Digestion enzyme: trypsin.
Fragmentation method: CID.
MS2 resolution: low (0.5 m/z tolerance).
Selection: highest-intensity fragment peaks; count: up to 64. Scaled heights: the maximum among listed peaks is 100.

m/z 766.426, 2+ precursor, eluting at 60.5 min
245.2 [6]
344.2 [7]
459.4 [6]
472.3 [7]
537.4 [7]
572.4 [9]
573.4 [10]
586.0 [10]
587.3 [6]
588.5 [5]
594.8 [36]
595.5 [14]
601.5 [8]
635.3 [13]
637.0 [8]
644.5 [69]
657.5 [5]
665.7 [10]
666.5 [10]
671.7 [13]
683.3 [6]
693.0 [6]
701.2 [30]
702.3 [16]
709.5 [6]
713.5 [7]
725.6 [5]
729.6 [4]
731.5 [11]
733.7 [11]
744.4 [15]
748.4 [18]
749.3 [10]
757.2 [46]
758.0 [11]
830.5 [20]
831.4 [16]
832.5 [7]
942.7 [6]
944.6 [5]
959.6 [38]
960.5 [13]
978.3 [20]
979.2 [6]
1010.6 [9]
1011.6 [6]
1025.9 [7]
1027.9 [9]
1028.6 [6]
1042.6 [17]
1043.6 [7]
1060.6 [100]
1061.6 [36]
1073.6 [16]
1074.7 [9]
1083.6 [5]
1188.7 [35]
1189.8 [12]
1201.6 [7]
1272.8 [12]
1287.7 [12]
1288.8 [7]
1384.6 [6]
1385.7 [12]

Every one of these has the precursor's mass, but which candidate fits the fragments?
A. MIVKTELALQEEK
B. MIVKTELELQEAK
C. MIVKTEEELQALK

MIVKTEEELQALK, candidate C. b and y ions matched: 15 for A, 18 for B and 23 for C.

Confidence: 99%
Peak labels:
459.4: y4
572.4: y5 +L
830.5: y7 +EE
959.6: y8 +E
1060.6: y9 +T
1188.7: y10 +K
594.8: y10²⁺
1287.7: y11 +V
644.5: y11²⁺
701.2: y12²⁺ +I
245.2: b2 +MI
344.2: b3 +V
472.3: b4 +K
573.4: b5 +T
1073.6: b9
537.4: b9²⁺
1201.6: b10 +Q
601.5: b10²⁺
637.0: b11²⁺ +A
1385.7: b12 +L
1042.6: y9-H2O
586.0: y10-H2O²⁺
757.2: precursor-H2O²⁺
1061.6: y9 isotope
1074.7: b9 isotope
1189.8: y10 isotope
1288.8: y11 isotope